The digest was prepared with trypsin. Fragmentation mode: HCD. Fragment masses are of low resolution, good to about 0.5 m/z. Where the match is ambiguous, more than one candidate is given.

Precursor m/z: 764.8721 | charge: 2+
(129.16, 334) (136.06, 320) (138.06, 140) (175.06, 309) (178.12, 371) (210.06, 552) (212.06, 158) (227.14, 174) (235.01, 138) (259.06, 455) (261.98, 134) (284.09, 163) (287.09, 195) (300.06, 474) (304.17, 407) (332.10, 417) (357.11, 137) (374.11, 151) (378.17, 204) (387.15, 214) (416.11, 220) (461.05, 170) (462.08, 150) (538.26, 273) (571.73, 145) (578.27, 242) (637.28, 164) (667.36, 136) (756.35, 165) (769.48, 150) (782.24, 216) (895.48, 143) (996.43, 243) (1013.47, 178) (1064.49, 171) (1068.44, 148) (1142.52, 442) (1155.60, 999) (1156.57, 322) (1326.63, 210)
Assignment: [Carbamidomethyl]-C[Carbamidomethyl]RPPVGC[Carbamidomethyl]EELVR (0.35)
Annotation: y1+ at 175.06, y3+ at 387.15, y10+ at 1155.60, y10++ at 578.27, b2+ at 374.11, b5+ at 667.36, b8+ at 1013.47, b9+ at 1142.52, b9++ at 571.73, b2-NH3+ at 357.11, b8-NH3+ at 996.43, a11+ at 1326.63, y10+ isotope at 1156.57